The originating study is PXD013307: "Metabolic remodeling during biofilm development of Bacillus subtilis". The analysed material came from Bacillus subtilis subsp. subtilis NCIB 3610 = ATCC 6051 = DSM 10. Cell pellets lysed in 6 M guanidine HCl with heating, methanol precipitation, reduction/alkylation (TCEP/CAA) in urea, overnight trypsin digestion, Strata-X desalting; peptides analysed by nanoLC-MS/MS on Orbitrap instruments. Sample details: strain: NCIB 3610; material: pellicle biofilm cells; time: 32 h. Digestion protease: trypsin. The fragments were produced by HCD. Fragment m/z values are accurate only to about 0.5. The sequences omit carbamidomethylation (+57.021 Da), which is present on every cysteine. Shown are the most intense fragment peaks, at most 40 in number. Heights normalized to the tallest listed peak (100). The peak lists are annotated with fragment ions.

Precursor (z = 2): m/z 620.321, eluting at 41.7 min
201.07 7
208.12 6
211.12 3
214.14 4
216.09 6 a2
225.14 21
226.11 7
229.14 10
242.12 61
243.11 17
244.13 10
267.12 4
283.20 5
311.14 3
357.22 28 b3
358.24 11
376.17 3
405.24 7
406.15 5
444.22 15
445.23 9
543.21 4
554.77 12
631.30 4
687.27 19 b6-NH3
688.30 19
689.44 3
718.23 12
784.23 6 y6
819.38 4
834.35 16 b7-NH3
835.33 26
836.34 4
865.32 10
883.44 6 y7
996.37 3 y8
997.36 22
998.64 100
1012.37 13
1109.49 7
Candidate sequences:
* NEIVTFM[+15.9949]LEK, probability 0.90
Modified residues: oxidation on M7
Monoisotopic mass: 1238.6217 Da
Share of listed intensity explained: 16%
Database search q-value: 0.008
Source protein: Kanosamine-6-phosphate phosphatase (ntdB, O07565)